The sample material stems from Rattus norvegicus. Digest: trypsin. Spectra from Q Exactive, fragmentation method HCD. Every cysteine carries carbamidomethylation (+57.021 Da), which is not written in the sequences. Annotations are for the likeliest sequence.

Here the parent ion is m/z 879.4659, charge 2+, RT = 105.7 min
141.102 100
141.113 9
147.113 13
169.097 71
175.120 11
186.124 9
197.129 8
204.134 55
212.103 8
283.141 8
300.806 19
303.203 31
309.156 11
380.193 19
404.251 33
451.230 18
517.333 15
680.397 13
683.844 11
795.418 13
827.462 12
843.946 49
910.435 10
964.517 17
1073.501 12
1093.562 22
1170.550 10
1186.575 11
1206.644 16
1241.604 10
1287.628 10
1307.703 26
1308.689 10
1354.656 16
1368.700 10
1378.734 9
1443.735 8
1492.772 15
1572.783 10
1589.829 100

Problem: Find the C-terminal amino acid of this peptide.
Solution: That is lysine (K).

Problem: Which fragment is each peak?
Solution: y1 +K at 147.113, y2 +G at 204.134, y3 +V at 303.203, y4 +T at 404.251, y5 +L at 517.333, y6 +Y at 680.397, y7 +F at 827.462, y8 +H at 964.517, y9 +E at 1093.562, y10 +L at 1206.644, y11 +T at 1307.703, y12 +A at 1378.734, y13 +N at 1492.772, y14 +P at 1589.829, y14^2 at 795.418, y15^2 +P at 843.946, b2 +AP at 169.097, b4 +PN at 380.193, b5 +A at 451.230, b11 at 1241.604, b12 +L at 1354.656, y2-H2O at 186.124, y14-NH3 at 1572.783, a2 at 141.102, internal PN at 212.103, internal PNA at 283.141, internal PPN at 309.156

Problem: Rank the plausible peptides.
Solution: APPNATLEHFYLTVGK
P(correct): 99%

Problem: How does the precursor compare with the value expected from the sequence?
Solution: The m/z calculates to 879.4647, so the error is +1.4 ppm.

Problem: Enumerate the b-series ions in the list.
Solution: b2, b4, b5, b11 and b12.

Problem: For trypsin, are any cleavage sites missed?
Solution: Count: 0.